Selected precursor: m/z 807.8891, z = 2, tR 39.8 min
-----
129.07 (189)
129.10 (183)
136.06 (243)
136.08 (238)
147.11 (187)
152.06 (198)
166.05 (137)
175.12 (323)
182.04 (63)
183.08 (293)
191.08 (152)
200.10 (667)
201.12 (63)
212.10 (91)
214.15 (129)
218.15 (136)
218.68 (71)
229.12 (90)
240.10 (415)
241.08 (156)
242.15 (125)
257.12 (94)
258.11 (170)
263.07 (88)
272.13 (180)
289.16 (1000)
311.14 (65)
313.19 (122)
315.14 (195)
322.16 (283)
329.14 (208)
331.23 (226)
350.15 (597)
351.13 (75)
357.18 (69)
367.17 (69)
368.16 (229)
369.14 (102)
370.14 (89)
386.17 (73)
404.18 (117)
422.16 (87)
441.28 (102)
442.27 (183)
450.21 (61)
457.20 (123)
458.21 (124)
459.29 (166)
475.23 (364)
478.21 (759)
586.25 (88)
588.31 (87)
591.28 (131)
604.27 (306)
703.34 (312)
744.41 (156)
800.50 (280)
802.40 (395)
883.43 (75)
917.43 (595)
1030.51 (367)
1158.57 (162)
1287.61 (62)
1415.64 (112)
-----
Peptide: AQEQQIDVVEADNR
Assignment confidence: 0.99
Modified residues: none | Chemical formula: C65H107N21O27 | Theoretical neutral mass: 1613.7645 Da | Cleavages seen: 12 of 13 | Source protein: P-type Zn(2+) transporter (ppaA, B4EWZ9) | Organism: Proteus mirabilis | Residues whose order the peaks leave open: A1-Q2
Annotation: 175.12 is y1+, 183.08 is b2-NH3+, 200.10 is b2+, 201.12 is internal ID-CO, 214.15 is internal QI-CO, 229.12 is internal ID, 240.10 is internal QE-H2O, 242.15 is internal QI, 257.12 is internal QQ, 258.11 is internal QE, 272.13 is y2-NH3+, 289.16 is y2+, 311.14 is b3-H2O+, 329.14 is b3+, 357.18 is internal QID, 368.16 is internal QEQ-H2O, 386.17 is internal QEQ, 404.18 is y3+, 450.21 is y8-H2O++, 457.20 is b4+, 475.23 is y4+, 586.25 is y5-H2O+, 604.27 is y5+, 703.34 is y6+, 802.40 is y7+, 917.43 is y8+, 1030.51 is y9+, 1158.57 is y10+

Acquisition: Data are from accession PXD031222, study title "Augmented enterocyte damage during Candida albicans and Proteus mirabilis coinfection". Species in the dataset: Candida albicans and Proteus mirabilis HI4320. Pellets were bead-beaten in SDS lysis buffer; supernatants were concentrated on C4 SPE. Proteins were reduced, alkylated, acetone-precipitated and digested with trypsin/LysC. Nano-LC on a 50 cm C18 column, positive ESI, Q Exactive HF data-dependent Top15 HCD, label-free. Recorded for this sample: strain: HI4320; medium: KBM cell culture medium; treatment: none (unconditioned medium); time: 5 h. Proteins were proteolysed with trypsin. Tandem mass spectra were obtained on Q Exactive HF.